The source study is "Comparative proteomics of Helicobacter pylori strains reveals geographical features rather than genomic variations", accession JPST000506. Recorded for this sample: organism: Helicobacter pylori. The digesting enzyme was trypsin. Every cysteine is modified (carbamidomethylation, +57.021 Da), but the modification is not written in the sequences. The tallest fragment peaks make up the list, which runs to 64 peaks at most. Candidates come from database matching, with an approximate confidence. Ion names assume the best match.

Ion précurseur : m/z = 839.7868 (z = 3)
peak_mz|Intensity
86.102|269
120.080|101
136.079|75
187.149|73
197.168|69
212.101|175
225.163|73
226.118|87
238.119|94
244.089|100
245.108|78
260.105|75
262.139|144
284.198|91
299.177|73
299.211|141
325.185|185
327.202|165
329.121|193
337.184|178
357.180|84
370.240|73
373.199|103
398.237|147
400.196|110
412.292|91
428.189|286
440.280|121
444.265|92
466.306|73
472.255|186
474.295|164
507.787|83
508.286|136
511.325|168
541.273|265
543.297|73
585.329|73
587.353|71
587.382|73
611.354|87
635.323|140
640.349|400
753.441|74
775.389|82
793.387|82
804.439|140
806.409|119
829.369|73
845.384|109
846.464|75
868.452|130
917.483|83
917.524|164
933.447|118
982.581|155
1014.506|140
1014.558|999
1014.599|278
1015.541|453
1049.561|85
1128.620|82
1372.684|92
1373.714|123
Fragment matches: y2 +DK at 262.139, y4 +VL at 474.295, y5 +I at 587.382, y7 +CV at 846.464, y8 +A at 917.524, y9 +P at 1014.558, y9 2+ at 507.787, b4 at 327.202, b5 +L at 440.280, b6 +A at 511.325, b10 at 982.581, b11-NH3 at 1128.620, b14-NH3 at 1373.714, a5 at 412.292, internal-IGL at 284.198, internal-PNL at 325.185, internal-PNLF at 472.255, internal-PNLFY at 635.323, internal-PACVIV at 640.349, F immonium at 120.080
Top hit: GVIGLAPNLFYGTSIPACVIVLDK, probability 90%
Chemical formula: C117H189N27O32S
Error: -13.0 ppm
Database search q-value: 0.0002
Measured neutral mass: 2516.339 Da